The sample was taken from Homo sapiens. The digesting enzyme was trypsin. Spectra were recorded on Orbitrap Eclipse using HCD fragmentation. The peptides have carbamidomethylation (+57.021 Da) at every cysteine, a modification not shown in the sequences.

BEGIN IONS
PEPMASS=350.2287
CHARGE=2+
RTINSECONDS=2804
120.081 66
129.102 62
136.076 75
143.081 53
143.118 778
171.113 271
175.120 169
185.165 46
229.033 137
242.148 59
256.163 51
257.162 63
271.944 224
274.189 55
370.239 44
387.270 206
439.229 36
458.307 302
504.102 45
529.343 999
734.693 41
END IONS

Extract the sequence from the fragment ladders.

Precursor m/z 350.2287, charge 2+, neutral mass 698.443 Da.

The y ions, taken from the C-terminus, build up from water plus a proton (19.018):
y1 175.120: +156.102 = R
y2 274.189: +99.069 = V
y3 387.270: +113.081 = L/I
y4 458.307: +71.037 = A
y5 529.343: +71.036 = A
From the final y ion to the whole peptide (MH+): 170.11 = possibly A + V, or G + L/I (order not shown)

The b series is read from the N-terminus and starts from a proton (1.007):
b2 171.113: +170.106 = possibly A + V, or G + L/I (order not shown)
b3 242.148: +71.035 = A

The steps fix <170.106>AALVR, where a mass stands for residues that they leave open. L stands for leucine or isoleucine, which have the same mass.

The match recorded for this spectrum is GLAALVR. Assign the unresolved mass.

- GL: calculated 170.106, observed 170.106
The whole peptide comes to 698.444 Da, against 698.443 measured.

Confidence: very high, 98%
Peak assignments:
143.081  int AA
143.118  a2
171.113  b2
175.120  y1
242.148  b3
256.163  int LAA
257.162  y2-NH3
274.189  y2
370.239  y3-NH3
387.270  y3
458.307  y4
529.343  y5